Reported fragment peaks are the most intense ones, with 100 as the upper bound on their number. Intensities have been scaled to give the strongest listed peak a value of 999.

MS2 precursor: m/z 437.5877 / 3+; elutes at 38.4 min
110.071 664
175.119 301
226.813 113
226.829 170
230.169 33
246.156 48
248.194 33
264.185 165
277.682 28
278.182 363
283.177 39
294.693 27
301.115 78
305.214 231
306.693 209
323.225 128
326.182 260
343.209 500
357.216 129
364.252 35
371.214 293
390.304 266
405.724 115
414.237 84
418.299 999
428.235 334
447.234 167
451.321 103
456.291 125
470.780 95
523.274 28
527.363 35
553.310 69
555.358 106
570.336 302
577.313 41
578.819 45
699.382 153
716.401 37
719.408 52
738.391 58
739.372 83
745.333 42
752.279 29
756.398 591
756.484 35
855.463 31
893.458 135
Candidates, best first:
* (+304.21)-LHGENIPAR	very high, 99%
Modified residues: a TMTpro tag on the N-terminus | Theoretical neutral mass: 1309.7427 Da | Precursor mass error: -1.1 ppm | Backbone bonds with an ion: 8 of 8 | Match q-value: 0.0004 | Precursor neutral mass: 1309.741 Da
Peak labels: [(110.071, "imm. H"), (175.119, "y(1)+"), (246.156, "y(2)+"), (278.182, "b(2)++"), (301.115, "GEN internal"), (305.214, "tag ion"), (306.693, "b(3)++"), (326.182, "y(3)-NH3+"), (343.209, "y(3)+"), (371.214, "b(4)++"), (390.304, "a(1)+"), (418.299, "b(1)+"), (428.235, "b(5)++"), (447.234, "y(8)++"), (456.291, "y(4)+"), (527.363, "a(2)+"), (553.310, "y(5)-NH3+"), (555.358, "b(2)+"), (570.336, "y(5)+"), (699.382, "y(6)+"), (738.391, "y(7)-H2O+"), (739.372, "y(7)-NH3+"), (756.398, "y(7)+"), (855.463, "b(5)+"), (893.458, "y(8)+")]

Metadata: Proteolytic enzyme: trypsin. Spectrometer: Orbitrap Fusion Lumos.